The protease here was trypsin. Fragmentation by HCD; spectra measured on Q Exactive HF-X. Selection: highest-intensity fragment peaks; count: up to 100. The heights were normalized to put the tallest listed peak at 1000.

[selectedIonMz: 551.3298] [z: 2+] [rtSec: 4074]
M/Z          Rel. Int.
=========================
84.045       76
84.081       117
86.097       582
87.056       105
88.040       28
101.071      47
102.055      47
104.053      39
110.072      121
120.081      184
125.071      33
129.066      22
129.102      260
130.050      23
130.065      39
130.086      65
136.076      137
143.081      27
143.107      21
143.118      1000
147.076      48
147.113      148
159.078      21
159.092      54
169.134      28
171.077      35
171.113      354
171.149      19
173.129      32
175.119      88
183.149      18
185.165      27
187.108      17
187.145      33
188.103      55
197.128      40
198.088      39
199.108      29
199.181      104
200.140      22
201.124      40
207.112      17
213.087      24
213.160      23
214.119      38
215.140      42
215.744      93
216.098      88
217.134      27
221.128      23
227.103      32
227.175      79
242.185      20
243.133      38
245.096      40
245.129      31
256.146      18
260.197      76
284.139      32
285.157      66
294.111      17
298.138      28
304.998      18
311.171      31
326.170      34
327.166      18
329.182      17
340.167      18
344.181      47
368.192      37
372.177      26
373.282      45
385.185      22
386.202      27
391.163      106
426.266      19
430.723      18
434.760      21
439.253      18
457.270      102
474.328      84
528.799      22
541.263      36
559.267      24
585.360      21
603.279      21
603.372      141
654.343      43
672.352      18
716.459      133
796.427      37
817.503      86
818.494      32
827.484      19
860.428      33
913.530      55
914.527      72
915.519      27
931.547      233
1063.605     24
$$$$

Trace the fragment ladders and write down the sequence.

A precursor at m/z 551.3298 with charge 2+ means a neutral mass of 1100.645 Da.

y ladder as read from the C-terminus, with water plus a proton (19.018) as the base:
y1 147.113: +128.095 = K
y2 260.197: +113.084 = L/I
y3 373.282: +113.085 = L/I
y4 474.328: +101.046 = T
y5 603.372: +129.044 = E
y6 716.459: +113.087 = L/I
y7 817.503: +101.044 = T
y8 931.547: +114.044 = N
Remainder from the last y ion to MH+: 170.11 = a gap, perhaps A + V, or G + L/I

Series: b; read from: N-terminus; start: a proton (1.007):
b2 171.113: +170.106 = a gap, perhaps A + V, or G + L/I
b3 285.157: +114.044 = N
b4 386.202: +101.045 = T

Reading, N- to C-terminus: [gap 170.106]NTLETLLK (unresolved stretches are given as masses). Leu and Ile weigh the same, so both are written L.

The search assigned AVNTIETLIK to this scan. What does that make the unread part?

170.106: AV, 170.106 by calculation
The peptide's calculated mass is 1100.644 Da.

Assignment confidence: high, 99%
Labelled peaks: 84.05 is imm(E-H2O), 84.08 is imm(K-NH3), 86.10 is imm(L/I), 87.06 is imm(N), 102.06 is imm(E), 129.10 is y1-H2O, 130.09 is y1-NH3, 143.12 is a2, 147.11 is y1, 171.11 is b2, 187.15 is int TI-CO, 188.10 is int NT-CO, 197.13 is int TI-H2O, 198.09 is int NT-H2O, 199.18 is int LI-CO, 214.12 is int VN, 215.14 is int TI, 216.10 is int NT, 227.18 is int LI, 242.19 is y2-H2O, 243.13 is int IE, 260.20 is y2, 285.16 is b3, 311.17 is int NTI-H2O, 326.17 is int TIE-H2O, 329.18 is int NTI, 344.18 is int TIE, 368.19 is b4-H2O, 373.28 is y3, 386.20 is b4, 457.27 is y8-H2O++, 474.33 is y4, 585.36 is y5-H2O, 603.37 is y5, 716.46 is y6, 817.50 is y7, 913.53 is y8-H2O, 914.53 is y8-NH3, 931.55 is y8